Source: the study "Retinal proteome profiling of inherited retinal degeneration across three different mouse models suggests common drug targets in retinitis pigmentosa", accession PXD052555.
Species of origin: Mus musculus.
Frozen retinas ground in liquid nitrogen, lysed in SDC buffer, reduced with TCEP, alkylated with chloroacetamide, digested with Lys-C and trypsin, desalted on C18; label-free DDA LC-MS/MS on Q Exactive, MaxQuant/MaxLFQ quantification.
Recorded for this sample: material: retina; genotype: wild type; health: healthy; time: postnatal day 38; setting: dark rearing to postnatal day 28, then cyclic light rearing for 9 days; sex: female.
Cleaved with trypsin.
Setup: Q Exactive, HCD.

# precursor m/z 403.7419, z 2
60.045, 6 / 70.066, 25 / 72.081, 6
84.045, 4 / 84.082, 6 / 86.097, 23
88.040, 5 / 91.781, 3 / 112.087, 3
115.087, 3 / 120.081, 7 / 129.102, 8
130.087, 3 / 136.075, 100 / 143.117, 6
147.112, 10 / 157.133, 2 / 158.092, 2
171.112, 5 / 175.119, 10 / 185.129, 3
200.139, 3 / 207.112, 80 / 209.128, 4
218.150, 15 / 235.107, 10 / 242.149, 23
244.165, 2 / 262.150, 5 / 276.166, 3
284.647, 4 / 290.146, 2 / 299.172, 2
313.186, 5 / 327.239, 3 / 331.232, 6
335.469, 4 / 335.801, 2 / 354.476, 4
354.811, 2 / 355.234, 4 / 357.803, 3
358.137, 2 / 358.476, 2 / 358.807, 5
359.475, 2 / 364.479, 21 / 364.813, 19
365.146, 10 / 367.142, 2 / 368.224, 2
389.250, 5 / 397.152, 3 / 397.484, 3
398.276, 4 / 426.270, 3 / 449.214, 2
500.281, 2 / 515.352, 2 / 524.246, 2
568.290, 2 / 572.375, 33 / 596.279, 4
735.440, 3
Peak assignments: {"147.112": "y1 +K", "218.150": "y2 +A", "331.232": "y3 +L", "515.352": "y5 +LA", "572.375": "y6 +G", "735.440": "y7 +Y", "368.224": "y7²⁺", "235.107": "b2 +AY", "129.102": "y1-H2O", "130.087": "y1-NH3", "200.139": "y2-H2O", "207.112": "a2", "143.117": "internal GL-CO", "157.133": "internal LA-CO", "171.112": "internal GL", "185.129": "internal LA", "242.149": "internal GLA", "355.234": "internal GLAL", "84.082": "Imm-K-NH3", "86.097": "Imm-L/I", "136.075": "Imm-Y"}
Proposed peptide: AYGLALAK, firm, 99%
Modified residues: none
Calculated monoisotopic mass: 805.4698 Da
Precursor mass error: -0.7 ppm
Intensity explained: 62%
Backbone bonds with an ion: 6 of 7
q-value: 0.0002
Residues whose order the peaks leave open: L4-A5